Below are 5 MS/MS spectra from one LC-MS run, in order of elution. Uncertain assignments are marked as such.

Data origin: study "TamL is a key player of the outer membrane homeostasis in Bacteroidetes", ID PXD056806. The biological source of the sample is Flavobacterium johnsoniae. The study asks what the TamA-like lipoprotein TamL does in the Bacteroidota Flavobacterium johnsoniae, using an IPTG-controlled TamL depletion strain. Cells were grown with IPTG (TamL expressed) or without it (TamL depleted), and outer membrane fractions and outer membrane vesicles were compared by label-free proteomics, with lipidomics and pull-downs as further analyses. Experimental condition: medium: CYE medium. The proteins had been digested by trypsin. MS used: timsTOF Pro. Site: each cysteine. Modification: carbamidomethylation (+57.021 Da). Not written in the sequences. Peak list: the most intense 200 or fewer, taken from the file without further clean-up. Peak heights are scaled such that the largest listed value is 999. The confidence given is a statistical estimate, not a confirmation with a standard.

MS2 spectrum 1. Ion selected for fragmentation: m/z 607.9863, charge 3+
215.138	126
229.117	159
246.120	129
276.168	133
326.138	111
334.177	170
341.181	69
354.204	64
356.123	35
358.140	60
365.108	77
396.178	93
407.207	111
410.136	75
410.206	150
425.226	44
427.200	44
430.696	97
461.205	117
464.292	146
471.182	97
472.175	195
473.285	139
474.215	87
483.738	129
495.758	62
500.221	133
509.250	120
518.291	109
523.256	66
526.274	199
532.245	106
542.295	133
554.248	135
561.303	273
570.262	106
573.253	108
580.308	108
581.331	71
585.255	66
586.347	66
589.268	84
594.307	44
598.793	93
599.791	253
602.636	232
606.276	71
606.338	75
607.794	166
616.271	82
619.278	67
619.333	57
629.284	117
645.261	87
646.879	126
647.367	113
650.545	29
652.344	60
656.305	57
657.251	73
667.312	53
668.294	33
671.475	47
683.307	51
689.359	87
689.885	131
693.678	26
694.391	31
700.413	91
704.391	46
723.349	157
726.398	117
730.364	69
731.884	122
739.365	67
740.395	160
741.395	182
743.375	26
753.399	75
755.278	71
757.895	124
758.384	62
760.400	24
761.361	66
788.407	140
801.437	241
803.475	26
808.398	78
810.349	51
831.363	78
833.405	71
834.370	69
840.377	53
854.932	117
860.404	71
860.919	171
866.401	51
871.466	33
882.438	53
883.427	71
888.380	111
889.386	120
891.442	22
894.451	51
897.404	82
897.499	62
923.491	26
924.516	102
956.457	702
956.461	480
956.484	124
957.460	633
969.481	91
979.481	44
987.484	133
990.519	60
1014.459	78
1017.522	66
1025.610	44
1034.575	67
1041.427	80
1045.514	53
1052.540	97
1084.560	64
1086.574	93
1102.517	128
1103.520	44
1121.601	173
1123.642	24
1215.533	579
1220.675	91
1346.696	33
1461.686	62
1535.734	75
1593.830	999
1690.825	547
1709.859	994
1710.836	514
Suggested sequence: IDNTSAVSSIKSEEITK
How sure: uncertain, 45%
Also possible: IDNTSAVSSLKSEEITK - uncertain, 45%
These differ only by I and L, which have the same mass.
Precursor neutral mass: 1820.937 Da
Fragment assignments, assuming the first: 229.117 -> b2 | 326.138 -> b3-17 | 474.215 -> internal KSEE | 561.303 -> y10(2+) | 585.255 -> b6-17 | 619.333 -> y5 | 689.885 -> y13(2+) | 731.884 -> y14-17(2+) | 740.395 -> y14(2+) | 788.407 -> y15-18(2+) | 854.932 -> y16(2+) | 1034.575 -> y9 | 1121.601 -> y10 | 1220.675 -> y11 | 1461.686 -> b14 | 1593.830 -> y15 | 1690.825 -> y16-18

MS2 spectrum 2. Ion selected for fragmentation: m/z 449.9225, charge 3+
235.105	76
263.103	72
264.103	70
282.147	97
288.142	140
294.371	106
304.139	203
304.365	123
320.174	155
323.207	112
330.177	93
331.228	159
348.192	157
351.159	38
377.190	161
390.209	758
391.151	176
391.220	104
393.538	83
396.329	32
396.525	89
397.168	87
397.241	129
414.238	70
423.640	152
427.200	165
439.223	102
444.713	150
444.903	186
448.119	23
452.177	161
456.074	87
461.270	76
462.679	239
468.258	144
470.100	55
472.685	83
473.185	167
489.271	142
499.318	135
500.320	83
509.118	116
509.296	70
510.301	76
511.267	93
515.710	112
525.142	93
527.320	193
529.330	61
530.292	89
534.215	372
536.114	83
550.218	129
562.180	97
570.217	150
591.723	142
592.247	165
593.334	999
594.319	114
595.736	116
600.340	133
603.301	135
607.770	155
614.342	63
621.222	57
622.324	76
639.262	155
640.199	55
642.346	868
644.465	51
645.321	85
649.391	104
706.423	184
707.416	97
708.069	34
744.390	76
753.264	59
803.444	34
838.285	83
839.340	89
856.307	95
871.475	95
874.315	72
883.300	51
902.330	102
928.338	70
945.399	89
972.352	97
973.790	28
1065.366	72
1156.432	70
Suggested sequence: KVEGLDLDFLAK
How sure: probable, 90%
Theoretical neutral mass: 1346.7446 Da | Bonds covered: 5 of 11 | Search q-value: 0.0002 | Protein: ATP-dependent zinc metalloprotease FtsH (ftsH, A0A1J7BSN8) | Position in protein: 381-392 | Precursor neutral mass: 1346.746 Da
Fragment assignments: 331.228 -> y3 | 414.238 -> b4 | 461.270 -> y4-17 | 489.271 -> internal LDFL | 510.301 -> b5-17 | 527.320 -> b5 | 593.334 -> y5 | 642.346 -> b6 | 706.423 -> y6 | 803.444 -> y7-18

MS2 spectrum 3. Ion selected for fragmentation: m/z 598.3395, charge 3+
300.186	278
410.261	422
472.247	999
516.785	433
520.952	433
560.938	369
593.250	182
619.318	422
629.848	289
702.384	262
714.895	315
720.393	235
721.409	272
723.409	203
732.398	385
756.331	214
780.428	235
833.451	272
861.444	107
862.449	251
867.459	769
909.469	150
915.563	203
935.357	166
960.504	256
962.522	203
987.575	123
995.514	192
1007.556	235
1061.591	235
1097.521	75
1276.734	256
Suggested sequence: RISDFIEVLSNKPFK
How sure: probable, 90%
Theoretical neutral mass: 1791.9883 Da | Bonds covered: 6 of 14 | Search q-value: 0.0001 | Protein: ATP-binding protein (Fjoh_3012, A5FFI7) | Position in protein: 717-731 | Precursor neutral mass: 1791.997 Da
Fragment assignments: 472.247 -> b4 | 619.318 -> b5 | 702.384 -> y6-18 | 720.393 -> y6 | 732.398 -> b6 | 861.444 -> b7 | 960.504 -> b8 | 1061.591 -> y9

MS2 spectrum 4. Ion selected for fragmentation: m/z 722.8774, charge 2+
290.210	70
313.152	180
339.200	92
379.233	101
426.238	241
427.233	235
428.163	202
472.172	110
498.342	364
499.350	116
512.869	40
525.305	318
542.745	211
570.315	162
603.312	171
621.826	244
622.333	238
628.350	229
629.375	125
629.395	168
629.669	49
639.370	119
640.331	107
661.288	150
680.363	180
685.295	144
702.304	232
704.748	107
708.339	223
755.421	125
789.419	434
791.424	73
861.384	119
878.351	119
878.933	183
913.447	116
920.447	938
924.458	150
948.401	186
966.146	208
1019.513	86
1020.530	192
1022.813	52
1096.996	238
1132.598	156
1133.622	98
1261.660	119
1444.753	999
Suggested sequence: SPQIVMCMPLLR
How sure: secure, 99%
Theoretical neutral mass: 1443.7400 Da | Bonds covered: 6 of 11 | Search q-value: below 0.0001 | Protein: Tyrosine--tRNA ligase (SAMN05444388_104199, A0A1M5MKE5) | Position in protein: 208-219 | Precursor neutral mass: 1443.740 Da
Fragment assignments: 313.152 -> b3 | 426.238 -> b4 | 498.342 -> y4 | 525.305 -> b5 | 629.375 -> y5 | 789.419 -> y6 | 920.447 -> y7 | 1019.513 -> y8 | 1132.598 -> y9 | 1444.753 -> prec

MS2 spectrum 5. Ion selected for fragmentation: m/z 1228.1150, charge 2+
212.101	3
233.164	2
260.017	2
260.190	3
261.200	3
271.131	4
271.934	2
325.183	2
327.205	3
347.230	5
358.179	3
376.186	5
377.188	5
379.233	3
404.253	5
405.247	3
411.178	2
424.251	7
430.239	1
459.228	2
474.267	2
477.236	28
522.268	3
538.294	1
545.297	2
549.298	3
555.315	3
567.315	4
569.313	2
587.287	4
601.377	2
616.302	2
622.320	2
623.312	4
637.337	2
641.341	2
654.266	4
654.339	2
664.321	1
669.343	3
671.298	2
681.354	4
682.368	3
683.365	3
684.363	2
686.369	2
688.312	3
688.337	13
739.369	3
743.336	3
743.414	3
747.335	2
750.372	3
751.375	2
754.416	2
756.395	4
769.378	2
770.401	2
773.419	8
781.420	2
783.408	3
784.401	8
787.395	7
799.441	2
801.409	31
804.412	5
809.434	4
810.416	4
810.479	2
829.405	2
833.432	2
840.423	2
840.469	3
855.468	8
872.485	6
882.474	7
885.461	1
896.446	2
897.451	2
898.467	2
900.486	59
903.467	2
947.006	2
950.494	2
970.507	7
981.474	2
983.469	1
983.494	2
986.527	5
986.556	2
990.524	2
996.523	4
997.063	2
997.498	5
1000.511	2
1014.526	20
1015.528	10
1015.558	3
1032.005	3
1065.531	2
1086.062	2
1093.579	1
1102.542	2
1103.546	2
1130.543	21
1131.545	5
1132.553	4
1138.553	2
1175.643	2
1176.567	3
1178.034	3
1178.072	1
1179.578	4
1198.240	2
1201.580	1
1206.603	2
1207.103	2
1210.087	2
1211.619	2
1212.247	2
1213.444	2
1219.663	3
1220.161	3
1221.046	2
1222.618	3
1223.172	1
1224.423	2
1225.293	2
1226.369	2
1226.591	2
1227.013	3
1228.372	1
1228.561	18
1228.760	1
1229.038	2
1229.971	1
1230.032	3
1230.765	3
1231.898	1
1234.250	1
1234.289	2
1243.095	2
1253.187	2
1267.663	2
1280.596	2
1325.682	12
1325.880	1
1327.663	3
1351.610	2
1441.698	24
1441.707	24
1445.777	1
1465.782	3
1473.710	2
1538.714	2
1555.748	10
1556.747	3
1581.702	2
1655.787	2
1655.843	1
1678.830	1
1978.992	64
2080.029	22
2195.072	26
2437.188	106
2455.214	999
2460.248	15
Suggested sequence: FIDTPNIVNPDVFSSQNYGSLK
How sure: probable, 90%
Theoretical neutral mass: 2454.2067 Da | Bonds covered: 14 of 21 | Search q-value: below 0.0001 | Protein: Metallophosphoesterase (Fjoh_4929, A5FA43) | Position in protein: 1039-1060 | Precursor neutral mass: 2454.215 Da
Fragment assignments: 233.164 -> a2 | 327.205 -> internal NIV | 347.230 -> y3 | 358.179 -> b3-18 | 376.186 -> b3 | 404.253 -> y4 | 459.228 -> b4-18 | 477.236 -> b4 | 549.298 -> y5-18 | 567.315 -> y5 | 664.321 -> y6-17 | 671.298 -> b6-17 | 681.354 -> y6 | 688.337 -> b6 | 769.378 -> y14-18(2+) | 773.419 -> a7 | 783.408 -> b7-18 | 784.401 -> b7-17 | 801.409 -> b7 | 872.485 -> a8 | 882.474 -> b8-18 | 896.446 -> y8 | 897.451 -> y8+i | 900.486 -> b8 | 981.474 -> y18-17(2+) | 983.494 -> y9 | 986.527 -> a9 | 996.523 -> b9-18 | 997.498 -> b9-17 | 1014.526 -> b9 | 1015.528 -> b9+i | 1032.005 -> y19-17(2+) | 1093.579 -> b10-18 | 1130.543 -> y10 | 1131.545 -> y10+i | 1132.553 -> y10+2i | 1211.619 -> y11-18 | 1325.682 -> b12 | 1441.698 -> y13 | 1538.714 -> y14-17 | 1555.748 -> y14 | 1556.747 -> y14+i | 1978.992 -> y18 | 2080.029 -> y19 | 2195.072 -> y20 | 2455.214 -> prec